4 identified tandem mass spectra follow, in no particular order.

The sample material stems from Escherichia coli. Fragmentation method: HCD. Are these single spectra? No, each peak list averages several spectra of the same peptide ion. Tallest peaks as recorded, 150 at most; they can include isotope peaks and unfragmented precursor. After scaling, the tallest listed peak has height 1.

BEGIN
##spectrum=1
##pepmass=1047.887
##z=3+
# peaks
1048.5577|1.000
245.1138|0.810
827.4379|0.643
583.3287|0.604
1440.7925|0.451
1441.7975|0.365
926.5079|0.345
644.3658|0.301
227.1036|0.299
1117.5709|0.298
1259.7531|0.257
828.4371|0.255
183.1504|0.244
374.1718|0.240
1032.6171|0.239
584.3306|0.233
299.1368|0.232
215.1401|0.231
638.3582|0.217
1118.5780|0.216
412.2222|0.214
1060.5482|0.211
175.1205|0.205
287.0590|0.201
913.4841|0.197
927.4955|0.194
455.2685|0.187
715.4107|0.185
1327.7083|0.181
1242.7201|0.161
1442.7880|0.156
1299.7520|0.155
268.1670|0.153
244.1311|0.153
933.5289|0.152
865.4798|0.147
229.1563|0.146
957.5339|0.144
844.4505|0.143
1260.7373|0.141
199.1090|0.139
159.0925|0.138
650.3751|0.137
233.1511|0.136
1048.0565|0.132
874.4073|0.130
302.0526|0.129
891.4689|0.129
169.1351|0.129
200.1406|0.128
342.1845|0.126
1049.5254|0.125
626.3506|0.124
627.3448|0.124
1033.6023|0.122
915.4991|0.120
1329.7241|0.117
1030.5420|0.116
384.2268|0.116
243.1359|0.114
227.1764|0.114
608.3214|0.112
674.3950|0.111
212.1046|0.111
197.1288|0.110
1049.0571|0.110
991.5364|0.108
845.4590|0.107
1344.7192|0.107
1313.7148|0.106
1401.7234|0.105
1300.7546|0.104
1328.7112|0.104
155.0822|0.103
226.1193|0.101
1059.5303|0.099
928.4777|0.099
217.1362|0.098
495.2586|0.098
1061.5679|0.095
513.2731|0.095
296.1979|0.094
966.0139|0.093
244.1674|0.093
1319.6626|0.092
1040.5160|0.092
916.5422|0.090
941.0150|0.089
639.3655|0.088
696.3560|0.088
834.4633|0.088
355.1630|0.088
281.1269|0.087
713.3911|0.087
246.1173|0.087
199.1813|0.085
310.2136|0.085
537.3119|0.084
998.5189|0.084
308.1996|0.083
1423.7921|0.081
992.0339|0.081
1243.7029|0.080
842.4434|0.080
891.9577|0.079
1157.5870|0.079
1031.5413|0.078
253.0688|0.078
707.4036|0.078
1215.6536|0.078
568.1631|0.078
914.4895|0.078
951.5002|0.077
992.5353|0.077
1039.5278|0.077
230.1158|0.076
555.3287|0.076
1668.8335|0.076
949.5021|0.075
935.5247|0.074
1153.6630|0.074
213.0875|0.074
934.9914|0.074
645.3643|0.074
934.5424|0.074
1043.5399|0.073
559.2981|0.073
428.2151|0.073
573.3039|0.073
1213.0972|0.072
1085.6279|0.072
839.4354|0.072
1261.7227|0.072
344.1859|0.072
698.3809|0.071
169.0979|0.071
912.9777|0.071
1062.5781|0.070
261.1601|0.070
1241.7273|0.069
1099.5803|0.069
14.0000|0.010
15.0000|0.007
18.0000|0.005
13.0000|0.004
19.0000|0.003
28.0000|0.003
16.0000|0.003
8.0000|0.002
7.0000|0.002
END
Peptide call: KASQNAIEAFGPLLPEFLGGSADLAPSNLTL, fairly confident, 90%
Elemental formula: C142H225N35O45 | Calculated mass: 3140.6394 Da | Share of listed intensity explained: 24%
Assigned peaks: 233.1511 (y2), 644.3658 (y6), 200.1406 (b2), 842.4434 (b8), 913.4841 (b9), 1060.5482 (b10), 1117.5709 (b11), 1327.7083 (b13), 1440.7925 (b14), 1157.5870 (b23 2+), 215.1401 (y2-H2O), 626.3506 (y6-H2O), 627.3448 (y6-NH3), 698.3809 (y7-NH3), 268.1670 (int(GPL)), 281.1269 (int(PSN-H2O)), 299.1368 (int(PSN)), 374.1718 (int(PEF)), 412.2222 (int(PSNL)), 428.2151 (int(NAIE)), 513.2731 (int(PSNLT)), 645.3643 (y6 isotope), 914.4895 (b9 isotope), 1061.5679 (b10 isotope), 1062.5781 (b10 2nd isotope), 1118.5780 (b11 isotope), 1328.7112 (b13 isotope), 1329.7241 (b13 2nd isotope), 1441.7975 (b14 isotope), 1442.7880 (b14 2nd isotope)

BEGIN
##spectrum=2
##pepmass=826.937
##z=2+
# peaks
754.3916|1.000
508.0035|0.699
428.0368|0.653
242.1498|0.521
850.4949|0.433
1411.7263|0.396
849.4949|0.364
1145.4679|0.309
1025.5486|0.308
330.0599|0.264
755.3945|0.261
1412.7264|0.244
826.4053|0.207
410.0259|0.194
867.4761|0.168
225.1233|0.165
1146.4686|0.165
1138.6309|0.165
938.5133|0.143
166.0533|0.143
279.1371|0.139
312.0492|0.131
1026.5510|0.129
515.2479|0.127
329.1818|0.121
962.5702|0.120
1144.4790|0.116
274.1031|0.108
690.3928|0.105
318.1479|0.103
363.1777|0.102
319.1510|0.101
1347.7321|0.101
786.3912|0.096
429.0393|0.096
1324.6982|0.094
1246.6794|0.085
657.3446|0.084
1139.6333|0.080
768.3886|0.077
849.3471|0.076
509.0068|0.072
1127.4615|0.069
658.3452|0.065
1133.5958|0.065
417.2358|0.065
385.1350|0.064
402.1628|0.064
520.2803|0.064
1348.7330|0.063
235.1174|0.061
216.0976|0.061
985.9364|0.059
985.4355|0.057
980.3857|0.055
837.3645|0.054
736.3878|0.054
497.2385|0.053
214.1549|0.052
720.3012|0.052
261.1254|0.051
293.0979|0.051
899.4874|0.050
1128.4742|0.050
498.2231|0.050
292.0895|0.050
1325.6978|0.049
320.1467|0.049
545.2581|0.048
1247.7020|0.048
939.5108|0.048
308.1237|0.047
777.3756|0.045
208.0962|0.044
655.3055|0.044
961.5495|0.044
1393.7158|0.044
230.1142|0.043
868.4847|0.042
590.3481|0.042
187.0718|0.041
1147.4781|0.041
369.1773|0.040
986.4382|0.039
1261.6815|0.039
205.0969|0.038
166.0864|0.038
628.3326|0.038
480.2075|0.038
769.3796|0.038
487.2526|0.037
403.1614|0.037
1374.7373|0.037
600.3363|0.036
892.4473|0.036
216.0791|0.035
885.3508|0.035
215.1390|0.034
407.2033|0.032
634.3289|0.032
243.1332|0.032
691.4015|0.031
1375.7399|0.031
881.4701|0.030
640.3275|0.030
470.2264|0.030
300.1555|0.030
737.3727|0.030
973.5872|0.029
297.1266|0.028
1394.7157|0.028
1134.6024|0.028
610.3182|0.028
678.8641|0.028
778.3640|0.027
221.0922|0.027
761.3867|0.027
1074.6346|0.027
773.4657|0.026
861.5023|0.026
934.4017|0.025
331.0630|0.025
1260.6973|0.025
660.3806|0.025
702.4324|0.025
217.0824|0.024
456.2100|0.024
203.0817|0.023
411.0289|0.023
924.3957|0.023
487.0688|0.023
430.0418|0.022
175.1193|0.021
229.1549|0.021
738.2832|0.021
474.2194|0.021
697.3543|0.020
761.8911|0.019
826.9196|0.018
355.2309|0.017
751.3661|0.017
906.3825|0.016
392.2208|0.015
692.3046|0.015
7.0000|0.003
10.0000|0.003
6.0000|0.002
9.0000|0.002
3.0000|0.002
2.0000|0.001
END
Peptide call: IQSGELSAIPHQLIM[Oxidation], confident, 99%
Elemental formula: C72H121N19O23S | Calculated mass: 1651.8603 Da | Share of listed intensity explained: 51%
Assigned peaks: 166.0533 (y1), 279.1371 (y2), 392.2208 (y3), 520.2803 (y4), 657.3446 (y5), 754.3916 (y6), 867.4761 (y7), 938.5133 (y8), 1025.5486 (y9), 1138.6309 (y10), 1324.6982 (y12), 1411.7263 (y13), 242.1498 (b2), 329.1818 (b3), 515.2479 (b5), 628.3326 (b6), 899.4874 (b9), 1133.5958 (b11), 1374.7373 (b13), 215.1390 (y2-CH4SO), 261.1254 (y2-H2O), 690.3928 (y6-CH4SO), 737.3727 (y6-NH3), 961.5495 (y9-CH4SO), 1074.6346 (y10-CH4SO), 1260.6973 (y12-CH4SO), 1347.7321 (y13-CH4SO), 1393.7158 (y13-H2O), 761.3867 (y14-H2O 2+), 225.1233 (b2-NH3), 369.1773 (b4-NH3), 497.2385 (b5-H2O), 498.2231 (b5-NH3), 610.3182 (b6-H2O), 697.3543 (b7-H2O), 768.3886 (b8-H2O), 769.3796 (b8-NH3), 881.4701 (b9-H2O), 678.8641 (b13-H2O 2+), 214.1549 (a2), 487.2526 (a5), 600.3363 (a6), 187.0718 (int(GE)), 216.0976 (int(QS)), 235.1174 (int(PH)), 243.1332 (int(EL)), 274.1031 (int(SGE)), 300.1555 (int(GEL)), 355.2309 (int(QLI)), 363.1777 (int(PHQ)), 402.1628 (int(QSGE)), 403.1614 (int(QSGE) isotope), 658.3452 (y5 isotope), 691.4015 (y6-CH4SO isotope), 755.3945 (y6 isotope), 761.8911 (y14-H2O 2+ isotope), 868.4847 (y7 isotope), 939.5108 (y8 isotope), 1026.5510 (y9 isotope), 1134.6024 (b11 isotope), 1139.6333 (y10 isotope), 1261.6815 (y12-CH4SO isotope), 1325.6978 (y12 isotope), 1348.7330 (y13-CH4SO isotope), 1375.7399 (b13 isotope), 1394.7157 (y13-H2O isotope), 1412.7264 (y13 isotope)

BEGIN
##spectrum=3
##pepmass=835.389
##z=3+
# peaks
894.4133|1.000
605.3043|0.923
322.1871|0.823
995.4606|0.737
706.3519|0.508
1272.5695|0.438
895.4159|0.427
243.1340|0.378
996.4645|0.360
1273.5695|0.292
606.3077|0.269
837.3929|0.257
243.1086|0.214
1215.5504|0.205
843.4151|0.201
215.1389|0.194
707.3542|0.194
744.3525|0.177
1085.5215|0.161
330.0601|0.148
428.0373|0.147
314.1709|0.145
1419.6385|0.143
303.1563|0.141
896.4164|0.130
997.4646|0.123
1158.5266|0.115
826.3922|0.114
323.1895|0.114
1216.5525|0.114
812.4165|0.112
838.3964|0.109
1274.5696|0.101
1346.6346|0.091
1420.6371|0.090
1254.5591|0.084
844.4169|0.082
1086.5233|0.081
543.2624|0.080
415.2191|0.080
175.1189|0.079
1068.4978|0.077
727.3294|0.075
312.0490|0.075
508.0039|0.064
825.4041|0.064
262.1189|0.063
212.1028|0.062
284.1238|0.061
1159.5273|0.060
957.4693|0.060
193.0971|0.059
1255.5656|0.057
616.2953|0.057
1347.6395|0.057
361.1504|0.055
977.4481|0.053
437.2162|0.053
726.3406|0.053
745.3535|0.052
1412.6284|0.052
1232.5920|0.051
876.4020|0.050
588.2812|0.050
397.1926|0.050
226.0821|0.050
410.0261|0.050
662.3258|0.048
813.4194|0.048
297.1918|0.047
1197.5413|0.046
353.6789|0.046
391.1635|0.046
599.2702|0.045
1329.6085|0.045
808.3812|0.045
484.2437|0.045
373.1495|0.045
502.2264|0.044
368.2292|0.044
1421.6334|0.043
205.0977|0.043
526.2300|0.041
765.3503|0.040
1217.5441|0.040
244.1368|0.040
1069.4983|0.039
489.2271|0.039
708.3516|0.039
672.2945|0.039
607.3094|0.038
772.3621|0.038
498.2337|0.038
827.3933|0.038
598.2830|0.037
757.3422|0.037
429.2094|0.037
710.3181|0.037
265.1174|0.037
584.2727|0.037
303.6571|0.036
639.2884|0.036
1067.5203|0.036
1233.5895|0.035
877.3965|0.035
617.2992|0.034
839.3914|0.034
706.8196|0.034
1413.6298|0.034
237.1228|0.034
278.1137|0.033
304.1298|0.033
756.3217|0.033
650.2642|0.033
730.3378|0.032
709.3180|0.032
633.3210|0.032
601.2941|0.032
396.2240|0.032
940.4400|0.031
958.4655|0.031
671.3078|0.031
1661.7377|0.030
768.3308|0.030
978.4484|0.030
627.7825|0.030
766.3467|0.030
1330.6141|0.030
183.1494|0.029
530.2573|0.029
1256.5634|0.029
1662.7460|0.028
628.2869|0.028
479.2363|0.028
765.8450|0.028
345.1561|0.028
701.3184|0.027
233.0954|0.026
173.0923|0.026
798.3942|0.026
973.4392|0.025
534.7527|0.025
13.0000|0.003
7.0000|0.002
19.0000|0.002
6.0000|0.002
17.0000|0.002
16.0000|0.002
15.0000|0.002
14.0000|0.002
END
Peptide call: IEATSNQVNQFGGYTGMTPADFR, confident, 99%
Elemental formula: C108H162N30O37S | Calculated mass: 2503.1438 Da | Share of listed intensity explained: 85%
Assigned peaks: 175.1189 (y1), 322.1871 (y2), 437.2162 (y3), 605.3043 (y5), 303.1563 (y5 2+), 706.3519 (y6), 353.6789 (y6 2+), 837.3929 (y7), 894.4133 (y8), 995.4606 (y9), 498.2337 (y9 2+), 1158.5266 (y10), 1215.5504 (y11), 1272.5695 (y12), 1419.6385 (y13), 710.3181 (y13 2+), 1661.7377 (y15), 243.1340 (b2), 314.1709 (b3), 415.2191 (b4), 616.2953 (b6), 744.3525 (b7), 843.4151 (b8), 957.4693 (b9), 1085.5215 (b10), 1232.5920 (b11), 1346.6346 (b13), 588.2812 (y5-NH3), 876.4020 (y8-H2O), 977.4481 (y9-H2O), 489.2271 (y9-H2O 2+), 1197.5413 (y11-H2O), 1254.5591 (y12-H2O), 627.7825 (y12-H2O 2+), 701.3184 (y13-H2O 2+), 765.3503 (y14-H2O 2+), 484.2437 (b5-H2O), 598.2830 (b6-H2O), 599.2702 (b6-NH3), 726.3406 (b7-H2O), 727.3294 (b7-NH3), 825.4041 (b8-H2O), 826.3922 (b8-NH3), 940.4400 (b9-NH3), 1067.5203 (b10-H2O), 1068.4978 (b10-NH3), 1329.6085 (b13-NH3), 215.1389 (a2), 173.0923 (int(AT)), 205.0977 (int(FG)), 233.0954 (int(MT)), 237.1228 (int(YT-CO)), 243.1086 (int(NQ)), 262.1189 (int(FGG)), 265.1174 (int(YT)), 278.1137 (int(GGY)), 284.1238 (int(PAD)), 391.1635 (int(TGMT)), 429.2094 (int(SNQV)), 244.1368 (b2 isotope), 303.6571 (y5 2+ isotope), 323.1895 (y2 isotope), 606.3077 (y5 isotope), 607.3094 (y5 2nd isotope), 617.2992 (b6 isotope), 628.2869 (y12-H2O 2+ isotope), 707.3542 (y6 isotope), 708.3516 (y6 2nd isotope), 745.3535 (b7 isotope), 765.8450 (y14-H2O 2+ isotope), 766.3467 (y14-H2O 2+ 2nd isotope), 827.3933 (b8-NH3 isotope), 838.3964 (y7 isotope), 839.3914 (y7 2nd isotope), 844.4169 (b8 isotope), 877.3965 (y8-H2O isotope), 895.4159 (y8 isotope), 896.4164 (y8 2nd isotope), 958.4655 (b9 isotope), 978.4484 (y9-H2O isotope), 996.4645 (y9 isotope), 997.4646 (y9 2nd isotope), 1069.4983 (b10-NH3 isotope), 1086.5233 (b10 isotope), 1159.5273 (y10 isotope), 1216.5525 (y11 isotope), 1217.5441 (y11 2nd isotope), 1233.5895 (b11 isotope), 1255.5656 (y12-H2O isotope), 1256.5634 (y12-H2O 2nd isotope), 1273.5695 (y12 isotope), 1274.5696 (y12 2nd isotope), 1330.6141 (b13-NH3 isotope), 1347.6395 (b13 isotope), 1420.6371 (y13 isotope), 1421.6334 (y13 2nd isotope), 1662.7460 (y15 isotope)

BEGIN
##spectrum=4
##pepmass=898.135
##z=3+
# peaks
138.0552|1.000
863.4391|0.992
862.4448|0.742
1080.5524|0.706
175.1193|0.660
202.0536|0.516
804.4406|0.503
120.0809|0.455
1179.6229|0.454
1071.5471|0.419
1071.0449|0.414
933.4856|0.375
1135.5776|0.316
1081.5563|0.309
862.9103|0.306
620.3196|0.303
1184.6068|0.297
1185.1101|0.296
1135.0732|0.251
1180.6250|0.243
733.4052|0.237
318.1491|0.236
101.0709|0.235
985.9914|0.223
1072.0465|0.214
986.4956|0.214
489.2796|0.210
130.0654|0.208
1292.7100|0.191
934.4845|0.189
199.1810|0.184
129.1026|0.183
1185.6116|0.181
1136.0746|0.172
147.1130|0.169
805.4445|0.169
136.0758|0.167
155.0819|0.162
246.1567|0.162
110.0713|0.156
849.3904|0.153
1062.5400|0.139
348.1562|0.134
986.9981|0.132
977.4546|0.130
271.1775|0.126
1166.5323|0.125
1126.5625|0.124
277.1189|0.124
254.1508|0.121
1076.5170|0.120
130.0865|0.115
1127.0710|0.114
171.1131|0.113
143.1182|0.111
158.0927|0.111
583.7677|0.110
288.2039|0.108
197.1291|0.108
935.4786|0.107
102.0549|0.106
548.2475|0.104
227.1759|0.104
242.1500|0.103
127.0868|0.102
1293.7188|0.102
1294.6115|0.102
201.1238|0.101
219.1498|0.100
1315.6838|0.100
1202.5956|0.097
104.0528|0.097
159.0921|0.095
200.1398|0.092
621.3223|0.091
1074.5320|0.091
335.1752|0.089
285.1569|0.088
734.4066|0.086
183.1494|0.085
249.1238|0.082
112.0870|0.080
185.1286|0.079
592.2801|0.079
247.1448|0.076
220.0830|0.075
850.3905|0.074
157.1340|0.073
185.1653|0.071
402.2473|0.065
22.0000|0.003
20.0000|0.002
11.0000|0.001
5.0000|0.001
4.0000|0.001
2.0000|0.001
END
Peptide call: KAM[Oxidation]VQGITQNNAQIVFEALMSNLR, confident, 99%
Elemental formula: C115H194N34O36S2 | Calculated mass: 2691.3836 Da | Share of listed intensity explained: 38%
Assigned peaks: 175.1193 (y1), 288.2039 (y2), 402.2473 (y3), 489.2796 (y4), 620.3196 (y5), 733.4052 (y6), 804.4406 (y7), 933.4856 (y8), 1080.5524 (y9), 1179.6229 (y10), 1292.7100 (y11), 200.1398 (b2), 158.0927 (y1-NH3), 271.1775 (y2-NH3), 1062.5400 (y9-H2O), 285.1569 (int(VQG)), 318.1491 (int(AM[Oxidation]V)), 348.1562 (int(FEA)), 101.0709 (Imm-Q), 102.0549 (Imm-E), 104.0528 (Imm-M), 112.0870 (Imm-R-NH3), 120.0809 (Imm-F), 621.3223 (y5 isotope), 734.4066 (y6 isotope), 805.4445 (y7 isotope), 934.4845 (y8 isotope), 935.4786 (y8 2nd isotope), 1081.5563 (y9 isotope), 1180.6250 (y10 isotope), 1293.7188 (y11 isotope)